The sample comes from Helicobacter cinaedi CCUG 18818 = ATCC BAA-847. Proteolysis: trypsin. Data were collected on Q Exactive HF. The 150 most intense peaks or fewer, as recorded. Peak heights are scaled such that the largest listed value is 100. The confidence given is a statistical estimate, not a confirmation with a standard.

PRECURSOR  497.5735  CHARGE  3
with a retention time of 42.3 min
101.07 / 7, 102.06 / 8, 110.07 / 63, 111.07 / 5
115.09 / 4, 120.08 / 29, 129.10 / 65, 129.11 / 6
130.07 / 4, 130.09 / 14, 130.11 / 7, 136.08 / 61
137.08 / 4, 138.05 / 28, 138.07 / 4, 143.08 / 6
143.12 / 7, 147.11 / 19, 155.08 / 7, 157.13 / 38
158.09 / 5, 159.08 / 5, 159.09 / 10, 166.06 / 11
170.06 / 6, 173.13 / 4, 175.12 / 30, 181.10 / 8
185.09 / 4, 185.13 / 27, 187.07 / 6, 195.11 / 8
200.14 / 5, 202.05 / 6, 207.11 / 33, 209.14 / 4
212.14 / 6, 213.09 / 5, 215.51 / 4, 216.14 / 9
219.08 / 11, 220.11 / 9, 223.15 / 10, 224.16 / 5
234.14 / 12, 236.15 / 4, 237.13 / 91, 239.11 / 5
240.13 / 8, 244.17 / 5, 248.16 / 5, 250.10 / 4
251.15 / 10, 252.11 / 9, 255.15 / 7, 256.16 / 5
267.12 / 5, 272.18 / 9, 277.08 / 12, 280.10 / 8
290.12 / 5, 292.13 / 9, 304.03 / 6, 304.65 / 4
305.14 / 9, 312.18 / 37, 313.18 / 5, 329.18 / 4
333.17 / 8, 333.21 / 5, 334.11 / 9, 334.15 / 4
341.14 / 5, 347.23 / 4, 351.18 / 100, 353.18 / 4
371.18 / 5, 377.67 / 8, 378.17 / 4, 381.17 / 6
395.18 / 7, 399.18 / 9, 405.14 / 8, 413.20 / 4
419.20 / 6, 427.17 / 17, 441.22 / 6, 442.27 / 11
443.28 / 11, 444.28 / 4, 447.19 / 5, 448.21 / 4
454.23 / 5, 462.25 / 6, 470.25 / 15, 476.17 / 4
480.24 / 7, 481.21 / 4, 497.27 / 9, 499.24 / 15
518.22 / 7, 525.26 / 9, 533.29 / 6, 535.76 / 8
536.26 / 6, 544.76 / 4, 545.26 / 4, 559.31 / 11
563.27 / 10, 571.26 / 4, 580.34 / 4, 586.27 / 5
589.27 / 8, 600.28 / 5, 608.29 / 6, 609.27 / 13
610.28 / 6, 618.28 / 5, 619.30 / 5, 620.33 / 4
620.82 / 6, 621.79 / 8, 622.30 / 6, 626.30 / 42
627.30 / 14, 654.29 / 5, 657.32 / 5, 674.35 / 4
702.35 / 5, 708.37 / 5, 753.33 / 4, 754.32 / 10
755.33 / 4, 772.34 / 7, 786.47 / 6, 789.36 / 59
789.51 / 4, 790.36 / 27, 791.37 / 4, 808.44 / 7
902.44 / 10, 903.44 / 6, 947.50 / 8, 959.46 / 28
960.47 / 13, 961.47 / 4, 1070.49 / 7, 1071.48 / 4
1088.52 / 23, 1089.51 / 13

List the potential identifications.
LAAM(+15.99)EGIYQGEHR
ID confidence: 99%

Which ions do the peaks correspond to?
101.07: Q immonium
102.06: E immonium
110.07: H immonium
111.07: H immonium isotope
129.11: R immonium
136.08: Y immonium
137.08: Y immonium isotope
157.13: a2
158.09: y1-17
175.12: y1
185.13: b2
256.16: b3
290.12: int. AAM(+15.99)
304.65: y5-18^2+
305.14: y5-17^2+
312.18: y2
313.18: y2 isotope
334.11: int. M(+15.99)EG
395.18: y6^2+
405.14: int. AM(+15.99)EG
441.22: y3
447.19: int. M(+15.99)EGI
480.24: y8^2+
481.21: y4-17
525.26: b6-64
535.76: y9-18^2+
536.26: y9-18^2+ isotope
544.76: y9^2+
545.26: y9^2+ isotope
571.26: b6-18
586.27: y10-64^2+
589.27: b6
608.29: y5-18
609.27: y5-17
610.28: y5-17 isotope
618.28: y10^2+
626.30: y5
627.30: y5 isotope
674.35: a7
702.35: b7
772.34: y6-17
789.36: y6
790.36: y6 isotope
791.37: y6 2nd isotope
902.44: y7
903.44: y7 isotope
959.46: y8
960.47: y8 isotope
961.47: y8 2nd isotope
1070.49: y9-18
1071.48: y9-17
1088.52: y9

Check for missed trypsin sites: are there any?
None present.

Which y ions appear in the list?
y1, y2, y3, y5, y6, y7, y8, y9 and y10.

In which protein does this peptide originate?
Cytochrome bd quinol oxidase subunit I (cydA, A0AAI8QF76), residues 258 to 270.

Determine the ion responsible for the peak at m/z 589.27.
Peak m/z 589.27 -> b6: the first 6 residues (LAAMEG), charge 1+.